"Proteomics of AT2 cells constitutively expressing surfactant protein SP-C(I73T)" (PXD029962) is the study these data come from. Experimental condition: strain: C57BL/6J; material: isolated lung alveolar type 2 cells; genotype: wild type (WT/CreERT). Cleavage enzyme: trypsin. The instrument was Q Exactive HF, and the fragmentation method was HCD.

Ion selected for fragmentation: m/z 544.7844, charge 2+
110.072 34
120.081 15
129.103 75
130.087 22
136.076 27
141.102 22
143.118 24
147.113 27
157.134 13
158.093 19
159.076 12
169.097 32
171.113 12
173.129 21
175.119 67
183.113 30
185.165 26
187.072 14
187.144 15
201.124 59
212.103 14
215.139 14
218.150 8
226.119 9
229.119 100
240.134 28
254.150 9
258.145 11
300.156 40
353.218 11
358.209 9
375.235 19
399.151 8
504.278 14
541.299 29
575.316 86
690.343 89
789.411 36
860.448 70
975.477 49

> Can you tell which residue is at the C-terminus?
Residue: arginine (R).

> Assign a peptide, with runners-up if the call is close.
  IDAVDAETVR: 99%

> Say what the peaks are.
ion	m/z
b2	229.119
y6	690.343
y5	575.316
y8	860.448
y1	175.119
a2	201.124
y9	975.477
b3	300.156
y7	789.411
internal AV-CO	143.118
y3	375.235
y1-NH3	158.093
y4	504.278
internal DA	187.072
internal AV	171.113
internal DA-CO	159.076
y3-NH3	358.209

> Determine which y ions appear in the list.
y1, y3, y4, y5, y6, y7, y8 and y9.